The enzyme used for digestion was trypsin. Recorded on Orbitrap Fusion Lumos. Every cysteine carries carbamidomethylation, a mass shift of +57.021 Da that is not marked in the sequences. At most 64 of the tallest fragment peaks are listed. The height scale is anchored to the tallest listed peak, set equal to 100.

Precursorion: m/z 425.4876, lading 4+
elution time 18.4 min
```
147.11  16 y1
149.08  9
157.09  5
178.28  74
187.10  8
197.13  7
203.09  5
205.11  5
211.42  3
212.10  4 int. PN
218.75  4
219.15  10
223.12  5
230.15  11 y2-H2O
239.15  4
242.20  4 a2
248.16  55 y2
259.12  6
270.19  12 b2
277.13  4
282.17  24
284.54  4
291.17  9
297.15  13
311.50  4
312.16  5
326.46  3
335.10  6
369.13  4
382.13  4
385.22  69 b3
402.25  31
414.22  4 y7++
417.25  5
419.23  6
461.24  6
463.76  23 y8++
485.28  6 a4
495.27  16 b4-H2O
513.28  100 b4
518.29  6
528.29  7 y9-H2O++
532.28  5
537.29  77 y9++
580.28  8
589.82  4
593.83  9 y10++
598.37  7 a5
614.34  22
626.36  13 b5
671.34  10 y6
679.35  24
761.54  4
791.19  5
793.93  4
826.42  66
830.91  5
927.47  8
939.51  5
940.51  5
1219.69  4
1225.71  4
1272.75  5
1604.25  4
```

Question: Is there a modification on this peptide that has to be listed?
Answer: Negative.

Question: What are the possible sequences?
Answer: RLDQIFVRPNPDTK (confidence 99%)

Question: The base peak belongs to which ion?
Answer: For m/z 513.28, the assignment is b4: the first 4 residues (RLDQ), charge 1+.

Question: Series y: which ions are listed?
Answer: y1, y2, y6, y7, y8, y9 and y10.